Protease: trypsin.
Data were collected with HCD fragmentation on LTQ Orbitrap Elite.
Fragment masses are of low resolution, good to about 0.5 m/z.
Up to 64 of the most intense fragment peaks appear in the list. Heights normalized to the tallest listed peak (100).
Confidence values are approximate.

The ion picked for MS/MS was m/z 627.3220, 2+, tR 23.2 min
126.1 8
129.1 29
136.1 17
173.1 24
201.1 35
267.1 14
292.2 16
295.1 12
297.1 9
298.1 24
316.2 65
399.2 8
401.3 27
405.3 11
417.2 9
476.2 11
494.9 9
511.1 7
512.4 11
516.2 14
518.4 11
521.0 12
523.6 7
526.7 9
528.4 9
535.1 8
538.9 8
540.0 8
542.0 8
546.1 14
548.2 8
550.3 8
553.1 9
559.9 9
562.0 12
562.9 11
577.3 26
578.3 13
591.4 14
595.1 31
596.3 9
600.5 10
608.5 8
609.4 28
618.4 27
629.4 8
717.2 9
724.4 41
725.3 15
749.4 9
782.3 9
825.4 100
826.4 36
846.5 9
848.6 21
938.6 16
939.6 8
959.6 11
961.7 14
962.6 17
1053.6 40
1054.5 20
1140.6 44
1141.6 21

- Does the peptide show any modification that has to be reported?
  No modification to report.

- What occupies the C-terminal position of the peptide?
  Lysine (K)

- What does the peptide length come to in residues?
  A total of 12 residues.

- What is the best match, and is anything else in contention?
  1. ISDITFTNGSAK	99%

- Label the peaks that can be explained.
  129.1,y1-H2O
173.1,a2
201.1,b2
298.1,b3-H2O
316.2,b3
401.3,a4
476.2,y5
512.4,b5-H2O
577.3,y6
578.3,y6 M+1
618.4,prec-H2O 2+
724.4,y7
725.3,y7 M+1
825.4,y8
826.4,y8 M+1
938.6,y9
939.6,y9 M+1
1053.6,y10
1054.5,y10 M+1
1140.6,y11
1141.6,y11 M+1

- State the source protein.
  Cellulosome anchoring protein cohesin region (Ccel_0728, B8I7V0, Ruminiclostridium cellulolyticum), residues 1533 to 1544.

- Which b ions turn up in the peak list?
  b2 and b3.

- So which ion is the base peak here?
  m/z 825.4 is assigned as y8, that is, the last 8 residues (TFTNGSAK), charge 1+.